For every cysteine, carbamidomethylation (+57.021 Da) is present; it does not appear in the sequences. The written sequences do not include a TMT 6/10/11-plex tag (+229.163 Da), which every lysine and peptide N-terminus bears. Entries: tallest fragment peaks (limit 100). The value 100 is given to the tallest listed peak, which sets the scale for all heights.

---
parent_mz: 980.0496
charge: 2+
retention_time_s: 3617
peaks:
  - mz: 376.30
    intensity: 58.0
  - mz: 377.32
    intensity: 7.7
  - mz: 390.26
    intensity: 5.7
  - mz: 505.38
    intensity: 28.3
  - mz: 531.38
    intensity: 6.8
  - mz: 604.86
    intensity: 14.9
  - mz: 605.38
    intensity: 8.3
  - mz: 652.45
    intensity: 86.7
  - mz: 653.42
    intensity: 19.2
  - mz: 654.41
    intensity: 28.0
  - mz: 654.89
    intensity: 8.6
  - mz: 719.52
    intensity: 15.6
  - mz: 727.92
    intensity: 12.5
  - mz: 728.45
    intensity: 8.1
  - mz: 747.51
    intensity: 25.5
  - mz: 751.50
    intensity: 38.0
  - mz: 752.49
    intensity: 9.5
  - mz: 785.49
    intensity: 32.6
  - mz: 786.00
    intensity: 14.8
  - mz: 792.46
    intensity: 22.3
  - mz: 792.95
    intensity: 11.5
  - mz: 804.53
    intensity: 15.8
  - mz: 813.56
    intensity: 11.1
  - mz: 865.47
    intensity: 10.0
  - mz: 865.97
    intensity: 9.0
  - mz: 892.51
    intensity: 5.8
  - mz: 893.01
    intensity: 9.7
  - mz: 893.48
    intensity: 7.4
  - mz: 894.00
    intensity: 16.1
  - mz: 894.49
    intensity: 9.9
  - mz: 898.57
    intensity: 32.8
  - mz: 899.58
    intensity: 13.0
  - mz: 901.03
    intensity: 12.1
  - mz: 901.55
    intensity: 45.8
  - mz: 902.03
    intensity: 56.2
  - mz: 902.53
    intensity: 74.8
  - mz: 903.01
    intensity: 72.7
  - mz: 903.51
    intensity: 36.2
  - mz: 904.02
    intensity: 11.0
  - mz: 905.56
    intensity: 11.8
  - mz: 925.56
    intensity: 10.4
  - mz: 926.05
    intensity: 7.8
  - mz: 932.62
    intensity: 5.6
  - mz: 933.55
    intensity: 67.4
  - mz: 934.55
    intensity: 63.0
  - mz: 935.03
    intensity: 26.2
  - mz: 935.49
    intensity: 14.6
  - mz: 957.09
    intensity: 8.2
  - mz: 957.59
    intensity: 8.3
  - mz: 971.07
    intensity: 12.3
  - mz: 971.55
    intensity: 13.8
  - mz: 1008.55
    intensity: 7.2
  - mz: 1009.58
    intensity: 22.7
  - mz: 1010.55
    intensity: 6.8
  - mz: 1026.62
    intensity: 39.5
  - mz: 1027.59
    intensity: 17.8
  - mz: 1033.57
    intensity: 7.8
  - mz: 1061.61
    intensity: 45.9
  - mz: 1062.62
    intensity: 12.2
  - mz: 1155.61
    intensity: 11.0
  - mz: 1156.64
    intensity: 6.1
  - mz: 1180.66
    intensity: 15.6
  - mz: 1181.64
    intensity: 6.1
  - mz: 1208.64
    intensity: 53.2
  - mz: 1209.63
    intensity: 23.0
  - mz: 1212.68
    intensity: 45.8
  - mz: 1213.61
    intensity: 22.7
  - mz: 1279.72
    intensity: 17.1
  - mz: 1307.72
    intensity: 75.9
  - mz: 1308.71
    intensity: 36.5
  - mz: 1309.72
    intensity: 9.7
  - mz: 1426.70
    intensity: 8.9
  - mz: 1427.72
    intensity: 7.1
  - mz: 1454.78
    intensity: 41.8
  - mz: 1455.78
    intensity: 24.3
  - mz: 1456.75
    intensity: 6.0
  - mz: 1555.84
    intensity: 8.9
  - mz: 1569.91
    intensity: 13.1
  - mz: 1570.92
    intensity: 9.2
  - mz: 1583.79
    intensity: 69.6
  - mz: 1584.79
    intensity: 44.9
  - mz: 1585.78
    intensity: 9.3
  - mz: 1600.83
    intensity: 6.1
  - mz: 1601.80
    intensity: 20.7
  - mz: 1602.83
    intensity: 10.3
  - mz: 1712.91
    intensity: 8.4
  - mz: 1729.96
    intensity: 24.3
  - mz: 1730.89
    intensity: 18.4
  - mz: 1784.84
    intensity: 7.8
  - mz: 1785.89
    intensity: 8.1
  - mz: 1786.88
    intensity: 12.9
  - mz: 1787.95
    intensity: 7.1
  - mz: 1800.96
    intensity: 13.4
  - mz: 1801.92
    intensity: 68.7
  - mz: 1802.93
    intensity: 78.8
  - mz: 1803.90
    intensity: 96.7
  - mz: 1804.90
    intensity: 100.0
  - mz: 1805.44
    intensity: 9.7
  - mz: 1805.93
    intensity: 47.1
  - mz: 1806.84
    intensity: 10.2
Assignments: 376.30 (y1) | 505.38 (y2) | 652.45 (y3) | 751.50 (y4) | 898.57 (y5) | 1026.62 (y6) | 1155.61 (y7) | 1212.68 (y8) | 1569.91 (y9) | 785.49 (y9++) | 390.26 (b1) | 747.51 (b2) | 804.53 (b3) | 933.55 (b4) | 1061.61 (b5) | 531.38 (b5++) | 1208.64 (b6) | 604.86 (b6++) | 1307.72 (b7) | 654.41 (b7++) | 1454.78 (b8) | 727.92 (b8++) | 1583.79 (b9) | 792.46 (b9++) | 1008.55 (y6-H2O) | 1009.58 (y6-NH3) | 719.52 (a2) | 905.56 (a4) | 1033.57 (a5) | 1180.66 (a6) | 1279.72 (a7) | 1555.84 (a9) | 971.07 (precursor-H2O++) | 377.32 (y1 iso1) | 653.42 (y3 iso1) | 752.49 (y4 iso1) | 899.58 (y5 iso1) | 1010.55 (y6-NH3 iso1) | 1027.59 (y6 iso1) | 1062.62 (b5 iso1) | 1156.64 (y7 iso1) | 1209.63 (b6 iso1) | 1213.61 (y8 iso1) | 1308.71 (b7 iso1) | 1455.78 (b8 iso1) | 1570.92 (y9 iso1) | 1584.79 (b9 iso1)
First choice: CKGEQFVFEK
Confidence: confident, 99%
Calculated monoisotopic mass: 1958.0904 Da
Bonds covered: 9 of 9
Stretches of unproven order: none

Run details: The study's record names Homo sapiens and Bos taurus. Experimental condition: material: eye lens; extract: tryptic peptides, high-pH reversed-phase fraction; fraction: 4. The peptides result from digestion with trypsin. The instrument in this experiment was Orbitrap Fusion Lumos; ions were fragmented by CID. Low-resolution MS/MS; allow 0.5 m/z on fragment masses.